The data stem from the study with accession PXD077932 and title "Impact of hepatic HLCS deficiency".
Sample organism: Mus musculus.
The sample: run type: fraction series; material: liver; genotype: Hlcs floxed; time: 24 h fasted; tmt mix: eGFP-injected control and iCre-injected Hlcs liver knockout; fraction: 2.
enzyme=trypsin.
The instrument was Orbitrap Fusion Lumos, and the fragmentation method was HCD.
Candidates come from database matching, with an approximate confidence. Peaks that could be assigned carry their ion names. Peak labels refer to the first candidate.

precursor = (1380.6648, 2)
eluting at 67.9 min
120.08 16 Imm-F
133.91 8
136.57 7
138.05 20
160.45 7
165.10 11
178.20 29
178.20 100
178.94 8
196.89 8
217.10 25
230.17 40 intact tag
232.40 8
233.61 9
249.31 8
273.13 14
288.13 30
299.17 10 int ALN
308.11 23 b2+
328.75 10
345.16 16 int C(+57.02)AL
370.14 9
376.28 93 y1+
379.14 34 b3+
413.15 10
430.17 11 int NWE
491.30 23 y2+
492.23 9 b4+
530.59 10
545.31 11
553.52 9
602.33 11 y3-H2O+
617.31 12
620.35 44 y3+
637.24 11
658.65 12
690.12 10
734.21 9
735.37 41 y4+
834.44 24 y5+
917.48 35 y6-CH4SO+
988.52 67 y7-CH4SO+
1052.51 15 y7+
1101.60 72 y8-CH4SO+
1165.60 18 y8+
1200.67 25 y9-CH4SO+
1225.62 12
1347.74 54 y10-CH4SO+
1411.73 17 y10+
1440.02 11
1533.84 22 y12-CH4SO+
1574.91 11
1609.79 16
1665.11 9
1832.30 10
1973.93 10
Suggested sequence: FC(+57.02)ALNWENQSVFVLAM(+15.99)VDEDK(+229.16)
Probability correct: 0.99
Formula: C120[13C]4H187N28[15N]O38S2
Theoretical neutral mass: 2759.3138 Da
Precursor error: +0.5 ppm
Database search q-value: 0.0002
From protein: Regucalcin (Rgn, Q64374)
Taxon: Mus musculus
Stretches of unproven order: F1-C2, N5-V11, F12-V13, A15-M16